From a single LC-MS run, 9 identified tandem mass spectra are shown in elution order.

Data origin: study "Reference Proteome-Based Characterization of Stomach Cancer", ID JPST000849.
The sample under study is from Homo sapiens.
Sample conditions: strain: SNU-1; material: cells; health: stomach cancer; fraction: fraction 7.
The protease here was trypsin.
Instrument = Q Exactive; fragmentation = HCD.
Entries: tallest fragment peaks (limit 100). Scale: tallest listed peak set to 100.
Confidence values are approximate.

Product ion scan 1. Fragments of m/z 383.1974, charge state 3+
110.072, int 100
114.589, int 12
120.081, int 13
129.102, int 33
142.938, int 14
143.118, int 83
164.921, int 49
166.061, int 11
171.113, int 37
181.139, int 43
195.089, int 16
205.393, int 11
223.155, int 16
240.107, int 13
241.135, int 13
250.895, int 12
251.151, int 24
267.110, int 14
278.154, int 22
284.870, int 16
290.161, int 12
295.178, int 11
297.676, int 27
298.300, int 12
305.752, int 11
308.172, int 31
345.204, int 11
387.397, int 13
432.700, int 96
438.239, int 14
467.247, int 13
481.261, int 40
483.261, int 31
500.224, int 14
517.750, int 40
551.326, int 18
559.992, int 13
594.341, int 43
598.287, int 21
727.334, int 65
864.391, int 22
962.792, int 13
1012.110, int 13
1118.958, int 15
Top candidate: LGIHEDSTNR[Label:13C(6)]
P(correct): 99%
What each peak is: 110.072 [imm(H)]; 143.118 [a2]; 171.113 [b2]; 181.139 [y1]; 223.155 [int IH-CO]; 251.151 [int IH]; 267.110 [int HE]; 278.154 [y2-NH3]; 295.178 [y2]; 308.172 [int GIH]; 432.700 [y7²⁺]; 483.261 [y4]; 517.750 [y9²⁺]; 598.287 [y5]; 727.334 [y6]; 864.391 [y7]

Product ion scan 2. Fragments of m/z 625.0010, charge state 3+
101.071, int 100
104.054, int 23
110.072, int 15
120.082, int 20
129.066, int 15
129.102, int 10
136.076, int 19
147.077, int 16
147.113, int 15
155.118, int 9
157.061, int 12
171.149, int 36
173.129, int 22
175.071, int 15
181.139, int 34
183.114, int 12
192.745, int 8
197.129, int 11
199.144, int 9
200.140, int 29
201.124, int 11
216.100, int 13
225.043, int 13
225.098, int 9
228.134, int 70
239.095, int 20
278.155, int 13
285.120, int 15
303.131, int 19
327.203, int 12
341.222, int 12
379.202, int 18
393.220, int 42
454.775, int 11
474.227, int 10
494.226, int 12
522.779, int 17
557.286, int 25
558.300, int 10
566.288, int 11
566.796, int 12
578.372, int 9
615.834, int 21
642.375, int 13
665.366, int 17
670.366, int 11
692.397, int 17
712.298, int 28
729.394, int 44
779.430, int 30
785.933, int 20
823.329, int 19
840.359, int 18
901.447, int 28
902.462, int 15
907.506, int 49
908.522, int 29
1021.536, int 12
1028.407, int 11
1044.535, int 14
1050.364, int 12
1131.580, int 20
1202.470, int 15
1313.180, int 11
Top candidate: SSQIGAVVSHQSSVIPDR[Label:13C(6)]
P(correct): 99%
What each peak is: 101.071 [imm(Q)]; 110.072 [imm(H)]; 147.077 [a2]; 157.061 [b2-H2O]; 175.071 [b2]; 181.139 [y1]; 228.134 [int GAV]; 278.155 [y2-H2O]; 285.120 [b3-H2O]; 303.131 [b3]; 327.203 [int GAVV]; 393.220 [y3]; 522.779 [y9²⁺]; 557.286 [y10-H2O²⁺]; 566.288 [y10²⁺]; 615.834 [y11²⁺]; 665.366 [y12²⁺]; 692.397 [y6]; 729.394 [y14²⁺]; 779.430 [y7]; 785.933 [y15²⁺]; 907.506 [y8]; 1044.535 [y9]; 1131.580 [y10]

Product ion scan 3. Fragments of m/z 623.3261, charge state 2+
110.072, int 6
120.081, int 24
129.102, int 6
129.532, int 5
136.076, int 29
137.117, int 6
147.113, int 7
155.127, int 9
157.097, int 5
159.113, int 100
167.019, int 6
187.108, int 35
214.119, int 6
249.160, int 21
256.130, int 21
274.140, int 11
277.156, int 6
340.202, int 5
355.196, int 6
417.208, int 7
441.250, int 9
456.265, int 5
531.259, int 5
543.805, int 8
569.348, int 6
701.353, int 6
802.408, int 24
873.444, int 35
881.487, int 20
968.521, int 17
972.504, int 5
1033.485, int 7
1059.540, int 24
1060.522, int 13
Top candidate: SVSVATGLNMMK[Label:13C(6)15N(2)]
P(correct): 99%
What each peak is: 137.117 [y1-H2O]; 155.127 [y1]; 159.113 [a2]; 187.108 [b2]; 256.130 [b3-H2O]; 274.140 [b3]; 355.196 [b4-H2O]; 417.208 [y3]; 531.259 [y4]; 701.353 [y6]; 802.408 [y7]; 873.444 [y8]; 972.504 [y9]; 1059.540 [y10]

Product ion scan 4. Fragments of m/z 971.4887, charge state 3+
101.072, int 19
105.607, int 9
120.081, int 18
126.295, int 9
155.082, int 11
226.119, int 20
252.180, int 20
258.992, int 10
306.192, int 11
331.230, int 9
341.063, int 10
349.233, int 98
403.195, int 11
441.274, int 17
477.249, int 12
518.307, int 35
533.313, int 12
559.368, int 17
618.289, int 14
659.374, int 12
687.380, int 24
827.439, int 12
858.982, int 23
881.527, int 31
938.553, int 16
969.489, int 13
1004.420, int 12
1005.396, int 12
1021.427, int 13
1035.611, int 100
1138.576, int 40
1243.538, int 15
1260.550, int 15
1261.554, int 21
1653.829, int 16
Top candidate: GPQSNYGGPYPAAPTFGSQPGPPQPLPPK[Label:13C(6)15N(2)]
P(correct): 90%
What each peak is: 101.072 [imm(Q)]; 120.081 [imm(F)]; 155.082 [b2]; 226.119 [int PQ]; 252.180 [y2]; 349.233 [y3]; 403.195 [int YPAA]; 441.274 [y8²⁺]; 477.249 [int PGPPQ]; 518.307 [y10²⁺]; 559.368 [y5]; 618.289 [int PTFGSQ]; 881.527 [y8]; 938.553 [y9]; 1004.420 [b10-NH3]; 1021.427 [b10]; 1035.611 [y10]; 1243.538 [b13-NH3]; 1260.550 [b13]; 1261.554 [b13 isotope]

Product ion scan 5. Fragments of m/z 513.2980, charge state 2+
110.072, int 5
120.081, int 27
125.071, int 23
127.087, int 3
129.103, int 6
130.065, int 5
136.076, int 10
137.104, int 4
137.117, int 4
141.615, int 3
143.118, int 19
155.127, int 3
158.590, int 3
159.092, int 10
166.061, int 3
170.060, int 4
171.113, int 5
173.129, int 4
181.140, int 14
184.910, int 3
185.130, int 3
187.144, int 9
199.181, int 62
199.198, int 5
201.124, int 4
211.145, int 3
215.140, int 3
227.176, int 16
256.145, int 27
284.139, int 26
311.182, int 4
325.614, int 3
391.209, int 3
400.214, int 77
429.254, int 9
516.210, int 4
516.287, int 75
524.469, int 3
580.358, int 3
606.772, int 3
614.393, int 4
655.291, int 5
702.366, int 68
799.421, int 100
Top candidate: ILPWSTFR[Label:13C(6)]
P(correct): 99%
What each peak is: 120.081 [imm(F)]; 159.092 [imm(W)]; 181.140 [y1]; 199.181 [a2]; 211.145 [int LP]; 227.176 [b2]; 256.145 [int PW-CO]; 284.139 [int PW]; 311.182 [y2-NH3]; 391.209 [y6-H2O²⁺]; 400.214 [y6²⁺]; 429.254 [y3]; 516.287 [y4]; 702.366 [y5]; 799.421 [y6]

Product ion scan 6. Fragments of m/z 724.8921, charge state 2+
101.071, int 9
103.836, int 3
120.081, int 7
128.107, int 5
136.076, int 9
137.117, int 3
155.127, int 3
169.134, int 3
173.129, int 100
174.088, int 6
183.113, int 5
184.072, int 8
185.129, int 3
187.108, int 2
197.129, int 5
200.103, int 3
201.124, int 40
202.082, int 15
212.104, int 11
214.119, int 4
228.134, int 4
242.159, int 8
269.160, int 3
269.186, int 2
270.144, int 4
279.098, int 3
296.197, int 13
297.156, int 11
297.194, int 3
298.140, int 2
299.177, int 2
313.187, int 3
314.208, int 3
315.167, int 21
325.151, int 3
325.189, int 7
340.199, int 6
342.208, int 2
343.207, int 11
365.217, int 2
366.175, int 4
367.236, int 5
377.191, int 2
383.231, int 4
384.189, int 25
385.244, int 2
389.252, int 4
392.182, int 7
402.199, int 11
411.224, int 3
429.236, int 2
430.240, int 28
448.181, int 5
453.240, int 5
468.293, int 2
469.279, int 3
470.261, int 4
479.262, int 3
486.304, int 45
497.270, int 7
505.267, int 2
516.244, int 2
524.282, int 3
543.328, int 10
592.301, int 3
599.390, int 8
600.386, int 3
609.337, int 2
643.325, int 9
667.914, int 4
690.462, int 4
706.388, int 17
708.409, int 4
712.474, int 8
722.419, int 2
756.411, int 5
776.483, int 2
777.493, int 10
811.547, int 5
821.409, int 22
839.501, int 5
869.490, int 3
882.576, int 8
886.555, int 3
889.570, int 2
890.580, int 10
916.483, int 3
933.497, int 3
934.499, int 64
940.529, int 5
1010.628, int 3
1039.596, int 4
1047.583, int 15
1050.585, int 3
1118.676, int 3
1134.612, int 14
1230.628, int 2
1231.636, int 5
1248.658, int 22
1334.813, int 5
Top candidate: SINSILDYISTSK[Label:13C(6)15N(2)]
P(correct): 99%
What each peak is: 136.076 [imm(Y)]; 137.117 [y1-H2O]; 155.127 [y1]; 173.129 [a2]; 174.088 [int NS-CO]; 183.113 [b2-H2O]; 184.072 [int NS-H2O]; 201.124 [b2]; 202.082 [int NS]; 228.134 [int IN]; 242.159 [y2]; 279.098 [int DY]; 296.197 [int SIL-H2O]; 297.156 [b3-H2O]; 298.140 [b3-NH3]; 314.208 [int SIL]; 315.167 [b3]; 343.207 [y3]; 384.189 [b4-H2O]; 392.182 [int LDY]; 402.199 [b4]; 429.236 [int SILD]; 430.240 [y4]; 497.270 [b5-H2O]; 505.267 [int ILDY]; 543.328 [y5]; 706.388 [y6]; 821.409 [y7]; 916.483 [y8-H2O]; 934.499 [y8]; 1047.583 [y9]; 1134.612 [y10]; 1231.636 [y11-NH3]; 1248.658 [y11]

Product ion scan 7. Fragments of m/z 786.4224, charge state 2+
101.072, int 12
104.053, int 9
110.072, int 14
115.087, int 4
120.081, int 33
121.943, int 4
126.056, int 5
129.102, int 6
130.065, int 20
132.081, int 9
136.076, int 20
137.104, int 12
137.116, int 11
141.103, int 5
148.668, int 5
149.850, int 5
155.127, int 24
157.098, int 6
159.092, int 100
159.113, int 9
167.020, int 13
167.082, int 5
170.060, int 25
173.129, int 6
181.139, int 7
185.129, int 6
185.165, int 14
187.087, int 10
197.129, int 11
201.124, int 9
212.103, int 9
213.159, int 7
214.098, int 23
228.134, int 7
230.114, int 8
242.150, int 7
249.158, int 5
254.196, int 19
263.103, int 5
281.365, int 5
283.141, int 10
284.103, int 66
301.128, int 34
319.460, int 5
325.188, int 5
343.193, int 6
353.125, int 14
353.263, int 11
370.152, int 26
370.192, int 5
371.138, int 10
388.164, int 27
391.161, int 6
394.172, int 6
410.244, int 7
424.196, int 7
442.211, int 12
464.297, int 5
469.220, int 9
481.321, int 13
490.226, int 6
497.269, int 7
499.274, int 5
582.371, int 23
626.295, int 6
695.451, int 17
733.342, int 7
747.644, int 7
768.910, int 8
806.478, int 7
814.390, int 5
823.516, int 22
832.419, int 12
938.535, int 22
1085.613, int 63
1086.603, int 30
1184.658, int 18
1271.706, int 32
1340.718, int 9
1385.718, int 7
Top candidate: WNSVFDQLTQVVK[Label:13C(6)15N(2)]
P(correct): 99%
What each peak is: 101.072 [imm(Q)]; 120.081 [imm(F)]; 137.116 [y1-H2O]; 155.127 [y1]; 159.092 [imm(W)]; 212.103 [int TQ-H2O]; 228.134 [int QV]; 230.114 [int TQ]; 242.150 [int QL]; 254.196 [y2]; 263.103 [int FD]; 284.103 [b2-NH3]; 301.128 [b2]; 353.263 [y3]; 370.152 [b3-H2O]; 371.138 [b3-NH3]; 388.164 [b3]; 391.161 [int FDQ]; 464.297 [y4-NH3]; 469.220 [b4-H2O]; 481.321 [y4]; 490.226 [int VFDQ]; 582.371 [y5]; 695.451 [y6]; 806.478 [y7-NH3]; 823.516 [y7]; 938.535 [y8]; 1085.613 [y9]; 1184.658 [y10]; 1271.706 [y11]

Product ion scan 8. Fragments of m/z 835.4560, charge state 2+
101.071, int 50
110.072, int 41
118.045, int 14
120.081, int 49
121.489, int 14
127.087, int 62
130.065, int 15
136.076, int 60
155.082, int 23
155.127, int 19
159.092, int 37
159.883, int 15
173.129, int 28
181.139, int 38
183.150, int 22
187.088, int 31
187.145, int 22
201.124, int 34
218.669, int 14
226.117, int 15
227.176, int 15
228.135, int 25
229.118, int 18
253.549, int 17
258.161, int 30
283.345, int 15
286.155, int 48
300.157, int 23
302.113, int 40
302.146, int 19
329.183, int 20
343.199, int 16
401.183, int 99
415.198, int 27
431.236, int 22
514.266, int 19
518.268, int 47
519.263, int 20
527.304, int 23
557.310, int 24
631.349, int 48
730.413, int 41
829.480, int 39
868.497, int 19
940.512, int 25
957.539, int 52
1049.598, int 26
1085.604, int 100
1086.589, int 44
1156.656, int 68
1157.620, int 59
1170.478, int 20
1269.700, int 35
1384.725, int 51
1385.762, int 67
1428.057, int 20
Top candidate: VWDLAQQVVLSSYR[Label:13C(6)]
P(correct): 99%
What each peak is: 101.071 [imm(Q)]; 136.076 [imm(Y)]; 159.092 [imm(W)]; 173.129 [int LS-CO]; 181.139 [y1]; 201.124 [int LS]; 228.135 [int QV]; 229.118 [int DL]; 258.161 [a2]; 286.155 [b2]; 300.157 [int DLA]; 302.113 [int WD]; 401.183 [b3]; 415.198 [int WDL]; 431.236 [y3]; 514.266 [b4]; 518.268 [y4]; 631.349 [y5]; 730.413 [y6]; 829.480 [y7]; 940.512 [y8-NH3]; 957.539 [y8]; 1085.604 [y9]; 1156.656 [y10]

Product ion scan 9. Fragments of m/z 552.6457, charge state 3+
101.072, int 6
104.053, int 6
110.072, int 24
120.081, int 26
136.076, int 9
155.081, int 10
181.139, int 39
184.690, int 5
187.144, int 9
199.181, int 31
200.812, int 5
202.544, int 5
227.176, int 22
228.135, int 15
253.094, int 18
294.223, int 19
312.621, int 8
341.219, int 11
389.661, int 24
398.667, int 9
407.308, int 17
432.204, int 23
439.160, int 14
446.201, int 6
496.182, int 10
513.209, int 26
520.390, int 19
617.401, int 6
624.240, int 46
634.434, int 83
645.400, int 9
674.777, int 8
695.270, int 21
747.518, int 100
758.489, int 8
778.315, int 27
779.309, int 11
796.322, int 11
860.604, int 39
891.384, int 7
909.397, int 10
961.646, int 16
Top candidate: HDADGQATLLNLLLR[Label:13C(6)]
P(correct): 99%
What each peak is: 101.072 [imm(Q)]; 110.072 [imm(H)]; 181.139 [y1]; 199.181 [int LL-CO]; 227.176 [int LL]; 228.135 [int LN]; 253.094 [b2]; 294.223 [y2]; 312.621 [b6²⁺]; 341.219 [int LLN]; 389.661 [b8-H2O²⁺]; 398.667 [b8²⁺]; 407.308 [y3]; 439.160 [b4]; 446.201 [b9-H2O²⁺]; 496.182 [b5]; 520.390 [y4]; 617.401 [y5-NH3]; 624.240 [b6]; 634.434 [y5]; 695.270 [b7]; 747.518 [y6]; 778.315 [b8-H2O]; 779.309 [b8-NH3]; 796.322 [b8]; 860.604 [y7]; 891.384 [b9-H2O]; 909.397 [b9]; 961.646 [y8]